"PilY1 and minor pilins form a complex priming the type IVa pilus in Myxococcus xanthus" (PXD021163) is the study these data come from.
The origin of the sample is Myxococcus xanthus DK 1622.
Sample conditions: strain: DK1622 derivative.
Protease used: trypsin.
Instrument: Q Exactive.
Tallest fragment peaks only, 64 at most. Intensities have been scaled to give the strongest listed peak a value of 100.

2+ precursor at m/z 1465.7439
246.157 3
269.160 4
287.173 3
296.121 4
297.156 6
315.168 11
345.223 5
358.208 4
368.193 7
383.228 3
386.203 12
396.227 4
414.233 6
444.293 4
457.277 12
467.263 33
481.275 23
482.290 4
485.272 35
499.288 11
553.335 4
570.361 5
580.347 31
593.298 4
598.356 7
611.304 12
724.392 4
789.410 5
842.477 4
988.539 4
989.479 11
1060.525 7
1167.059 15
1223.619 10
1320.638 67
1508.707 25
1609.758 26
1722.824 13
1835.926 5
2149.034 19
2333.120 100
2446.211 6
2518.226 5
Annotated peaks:
  246.157 y2
  345.223 y3
  444.293 y4
  789.410 y7
  989.479 y9
  1060.525 y10
  1320.638 y12
  1508.707 y14
  1609.758 y15
  1722.824 y16
  1835.926 y17
  2149.034 y20
  2333.120 y22
  1167.059 y22^2
  2446.211 y23
  1223.619 y23^2
  315.168 b4
  414.233 b5
  485.272 b6
  598.356 b7
  297.156 b4-18
  396.227 b5-18
  467.263 b6-18
  580.347 b7-18
  287.173 a4
  457.277 a6
  570.361 a7
  611.304 int PSPSEL
Assignment: GGTVVALPSPSELLTGMPYAAEC(+57.02)GQVVAR
Probability: 99%
Also possible: nothing close
Chemical formula: C127H208N34O41S2
Calculated monoisotopic mass: 2929.4678 Da
Precursor mass error: +1.9 ppm
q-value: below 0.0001
Protein match: Amidinotransferase family protein (MXAN_6903, Q1CX56)
Residues: 49-77
Species: Myxococcus xanthus
Precursor neutral mass: 2929.473 Da